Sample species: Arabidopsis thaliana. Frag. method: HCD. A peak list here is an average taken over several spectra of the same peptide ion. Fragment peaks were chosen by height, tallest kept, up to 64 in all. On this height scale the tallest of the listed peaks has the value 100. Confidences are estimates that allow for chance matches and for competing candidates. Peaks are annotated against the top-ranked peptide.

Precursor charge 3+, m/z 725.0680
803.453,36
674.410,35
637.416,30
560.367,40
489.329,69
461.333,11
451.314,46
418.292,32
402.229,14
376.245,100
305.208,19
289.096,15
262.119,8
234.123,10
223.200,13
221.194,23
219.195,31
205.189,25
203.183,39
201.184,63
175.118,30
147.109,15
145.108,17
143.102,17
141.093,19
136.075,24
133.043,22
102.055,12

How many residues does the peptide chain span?
Residues: 14.

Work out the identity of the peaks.
102.055,immonium E
133.043,immonium C(cam)
234.123,int NF-CO
262.119,int NF
289.096,int C[Carbamidomethyl]Q
305.208,whole tag
376.245,b1
451.314,y1
461.333,a2
489.329,b2
560.367,b3
637.416,y3
674.410,b4
803.453,b5

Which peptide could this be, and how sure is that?
[iTRAQ8plex]-AIANEC[Carbamidomethyl]QANFISVK[iTRAQ8plex] (0.99)

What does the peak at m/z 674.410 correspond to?
Peak at m/z 674.410, assigned b4: the first 4 residues (AIAN), charge 1+.

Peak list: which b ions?
b1, b2, b3, b4 and b5.

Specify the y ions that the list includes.
y1 and y3.

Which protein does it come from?
Cell division control protein 48 homolog A (CDC48A, P54609), residues 533 to 546; it is shared, with other genes numbering 1.